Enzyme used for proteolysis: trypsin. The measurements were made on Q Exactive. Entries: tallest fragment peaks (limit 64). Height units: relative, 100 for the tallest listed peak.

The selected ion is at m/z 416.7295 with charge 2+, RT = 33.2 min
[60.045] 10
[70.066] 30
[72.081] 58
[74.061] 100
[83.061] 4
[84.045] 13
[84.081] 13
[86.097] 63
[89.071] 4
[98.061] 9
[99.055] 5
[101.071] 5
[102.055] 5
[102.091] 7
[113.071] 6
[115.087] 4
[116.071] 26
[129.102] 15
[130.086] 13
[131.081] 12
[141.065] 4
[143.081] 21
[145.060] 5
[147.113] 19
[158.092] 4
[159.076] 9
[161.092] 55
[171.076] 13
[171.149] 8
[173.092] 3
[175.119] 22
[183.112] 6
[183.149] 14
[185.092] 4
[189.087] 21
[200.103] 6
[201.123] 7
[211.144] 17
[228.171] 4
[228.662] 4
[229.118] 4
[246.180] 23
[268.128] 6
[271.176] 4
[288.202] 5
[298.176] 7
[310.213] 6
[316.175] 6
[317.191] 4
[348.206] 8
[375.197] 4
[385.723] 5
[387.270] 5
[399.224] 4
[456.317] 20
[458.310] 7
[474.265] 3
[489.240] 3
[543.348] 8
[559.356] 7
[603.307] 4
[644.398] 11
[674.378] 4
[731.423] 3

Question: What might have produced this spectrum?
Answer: ASDTAVIR
Conf.: 0.99

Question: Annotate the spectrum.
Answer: imm. T 74.061, imm. L/I 86.097, imm. V 72.081, y1 175.119, a2 131.081, imm. S 60.045, b2 159.076, y5 559.356, y4 458.310, y2 288.202, y3 387.270, y6 674.378, y2-NH3 271.176, b2-H2O 141.065, y1-NH3 158.092

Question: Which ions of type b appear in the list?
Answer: b2.

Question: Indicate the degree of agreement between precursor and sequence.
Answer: -0.7 ppm, based on a calculated m/z of 416.7298.

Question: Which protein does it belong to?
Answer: Acyl-CoA dehydrogenase (fadE23, I7G5N6), residues 219 to 226.

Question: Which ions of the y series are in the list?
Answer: y1, y2, y3, y4, y5 and y6.